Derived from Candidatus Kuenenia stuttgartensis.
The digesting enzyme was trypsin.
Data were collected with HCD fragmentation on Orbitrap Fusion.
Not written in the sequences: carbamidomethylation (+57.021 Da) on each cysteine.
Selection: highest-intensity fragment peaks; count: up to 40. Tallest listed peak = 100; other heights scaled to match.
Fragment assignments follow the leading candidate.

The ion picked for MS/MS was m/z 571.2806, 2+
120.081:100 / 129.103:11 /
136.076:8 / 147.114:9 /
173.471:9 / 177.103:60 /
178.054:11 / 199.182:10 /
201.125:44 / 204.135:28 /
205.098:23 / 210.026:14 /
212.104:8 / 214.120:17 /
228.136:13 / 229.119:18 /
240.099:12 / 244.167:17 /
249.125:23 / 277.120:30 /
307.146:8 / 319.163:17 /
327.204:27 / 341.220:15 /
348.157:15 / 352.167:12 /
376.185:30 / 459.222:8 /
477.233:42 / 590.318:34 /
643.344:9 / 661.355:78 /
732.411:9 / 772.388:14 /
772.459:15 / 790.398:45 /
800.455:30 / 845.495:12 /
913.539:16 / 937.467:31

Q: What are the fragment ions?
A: [(147.11, "y1+ +K"), (204.14, "y2+ +G"), (319.16, "y3+ +N[Deamidated]"), (376.19, "y4+ +G"), (477.23, "y5+ +T"), (590.32, "y6+ +L"), (661.36, "y7+ +A"), (790.40, "y8+ +E"), (937.47, "y9+ +F"), (205.10, "b2+ +GF"), (352.17, "b3+ +F"), (129.10, "y1-H2O+"), (459.22, "y5-H2O+"), (643.34, "y7-H2O+"), (772.39, "y8-H2O+"), (177.10, "a2+"), (249.13, "int(FE-CO)"), (277.12, "int(FE)"), (348.16, "int(FEA)"), (120.08, "F immonium")]

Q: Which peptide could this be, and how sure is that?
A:
#1 GFFEALTGN[Deamidated]GK (very strong)